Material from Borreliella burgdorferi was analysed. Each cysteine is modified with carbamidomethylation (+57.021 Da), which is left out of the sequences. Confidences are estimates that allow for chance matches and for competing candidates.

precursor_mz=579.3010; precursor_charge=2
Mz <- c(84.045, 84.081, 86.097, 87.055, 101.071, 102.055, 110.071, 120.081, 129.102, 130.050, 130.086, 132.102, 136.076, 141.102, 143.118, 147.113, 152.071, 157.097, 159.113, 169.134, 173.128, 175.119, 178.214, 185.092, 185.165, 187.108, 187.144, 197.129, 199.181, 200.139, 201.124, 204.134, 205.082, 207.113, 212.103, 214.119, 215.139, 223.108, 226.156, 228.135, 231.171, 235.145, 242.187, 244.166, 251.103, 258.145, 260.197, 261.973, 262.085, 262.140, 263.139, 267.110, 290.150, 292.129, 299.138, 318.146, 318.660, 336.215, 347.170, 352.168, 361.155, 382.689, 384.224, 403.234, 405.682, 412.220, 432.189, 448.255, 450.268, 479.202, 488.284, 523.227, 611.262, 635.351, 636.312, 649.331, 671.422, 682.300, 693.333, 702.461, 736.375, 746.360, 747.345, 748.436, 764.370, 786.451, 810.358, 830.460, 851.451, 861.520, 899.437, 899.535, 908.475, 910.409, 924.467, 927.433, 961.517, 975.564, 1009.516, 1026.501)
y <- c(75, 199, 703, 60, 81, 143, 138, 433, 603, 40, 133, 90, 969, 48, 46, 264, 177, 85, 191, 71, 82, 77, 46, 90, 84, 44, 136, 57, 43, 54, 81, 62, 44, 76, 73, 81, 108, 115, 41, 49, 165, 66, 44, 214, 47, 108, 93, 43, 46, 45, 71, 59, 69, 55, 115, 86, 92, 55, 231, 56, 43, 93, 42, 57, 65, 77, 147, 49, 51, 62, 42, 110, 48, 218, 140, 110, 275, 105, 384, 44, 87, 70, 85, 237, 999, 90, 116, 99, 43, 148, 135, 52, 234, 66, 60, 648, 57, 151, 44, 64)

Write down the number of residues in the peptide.
10 residues long.

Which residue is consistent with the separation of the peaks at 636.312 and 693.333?
Gap: 57.021 | Match: glycine (G) | Residue mass: 57.021

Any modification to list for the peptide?
Yes (phosphorylation on S3).

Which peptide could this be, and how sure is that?
1) KNS[Phospho]ILGYLGL [firm]

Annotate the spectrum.
y1+ 132.10 | b4+ 523.23 | b5+ 636.31 | b5++ 318.66 | b6+ 693.33 | b6++ 347.17 | b9+ 1026.50 | imm K-NH3 84.08 | imm L/I 86.10 | imm N 87.06 | imm Y 136.08

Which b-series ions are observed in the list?
b4, b5, b6 and b9.

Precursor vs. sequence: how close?
Theoretical m/z 579.3019; mass error -1.6 ppm.

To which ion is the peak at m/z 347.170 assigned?
The ion observed at m/z 347.170 is b6++. It represents the first 6 residues (KNSILG), charge 2+.